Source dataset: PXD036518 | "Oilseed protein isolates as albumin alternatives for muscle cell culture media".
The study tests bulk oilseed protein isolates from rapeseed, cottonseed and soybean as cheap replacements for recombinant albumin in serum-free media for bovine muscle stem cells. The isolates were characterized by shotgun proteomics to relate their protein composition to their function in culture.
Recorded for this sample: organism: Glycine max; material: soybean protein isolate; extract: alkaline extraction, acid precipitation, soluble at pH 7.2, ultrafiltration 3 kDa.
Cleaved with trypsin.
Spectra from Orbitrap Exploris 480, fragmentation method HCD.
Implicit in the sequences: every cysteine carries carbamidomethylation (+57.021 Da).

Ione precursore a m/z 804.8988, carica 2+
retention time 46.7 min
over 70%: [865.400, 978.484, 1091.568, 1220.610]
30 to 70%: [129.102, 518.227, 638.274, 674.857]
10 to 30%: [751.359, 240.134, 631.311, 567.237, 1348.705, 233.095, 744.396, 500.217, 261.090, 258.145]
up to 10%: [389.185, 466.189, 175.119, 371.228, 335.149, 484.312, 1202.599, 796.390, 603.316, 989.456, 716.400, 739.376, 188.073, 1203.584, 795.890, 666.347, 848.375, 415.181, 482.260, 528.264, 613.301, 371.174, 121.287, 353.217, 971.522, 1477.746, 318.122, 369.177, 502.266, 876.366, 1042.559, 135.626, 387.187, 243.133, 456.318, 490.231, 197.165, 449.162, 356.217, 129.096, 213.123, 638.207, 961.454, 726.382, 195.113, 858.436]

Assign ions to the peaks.
865.400 -> y(7), 978.484 -> y(8), 1091.568 -> y(9), 1220.610 -> y(10), 518.227 -> b(4), 638.274 -> y(5), 674.857 -> y(11) 2+, 751.359 -> y(6), 240.134 -> int(EK-H2O), 631.311 -> b(5), 567.237 -> y(4), 1348.705 -> y(11), 233.095 -> a(2), 744.396 -> b(6), 500.217 -> b(4)-H2O, 261.090 -> b(2), 258.145 -> int(EK), 389.185 -> b(3), 466.189 -> y(3), 175.119 -> y(1), 371.228 -> int(KEL), 335.149 -> y(2), 484.312 -> int(KELI), 1202.599 -> y(10)-H2O, 796.390 -> precursor-NH3 2+, 603.316 -> a(5), 716.400 -> a(6), 739.376 -> y(12) 2+, 1203.584 -> y(10)-NH3, 795.890 -> precursor-H2O 2+, 666.347 -> y(11)-NH3 2+, 848.375 -> y(7)-NH3, 613.301 -> b(5)-H2O, 371.174 -> b(3)-H2O, 353.217 -> int(KEL-H2O), 971.522 -> b(8), 1477.746 -> y(12), 318.122 -> y(2)-NH3, 369.177 -> int(EKE-H2O), 1042.559 -> b(9), 387.187 -> int(EKE), 243.133 -> int(EL), 490.231 -> a(4), 449.162 -> y(3)-NH3, 356.217 -> int(ELI), 961.454 -> y(8)-NH3, 726.382 -> b(6)-H2O, 858.436 -> b(7)

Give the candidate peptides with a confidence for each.
MEKELINLATMCR
Posterior probability: 0.99

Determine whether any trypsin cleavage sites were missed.
1 in total, after K3.

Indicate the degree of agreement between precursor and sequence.
The calculated value is m/z 804.8990, and the resulting error is -0.2 ppm.

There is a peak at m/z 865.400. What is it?
That's y(7) at m/z 865.400, in other words the last 7 residues (NLATMCR), charge 1+.

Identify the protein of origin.
2S seed storage albumin protein (P19594, Glycine max), residues 133 to 145 (not unique: other genes encoding it, 1).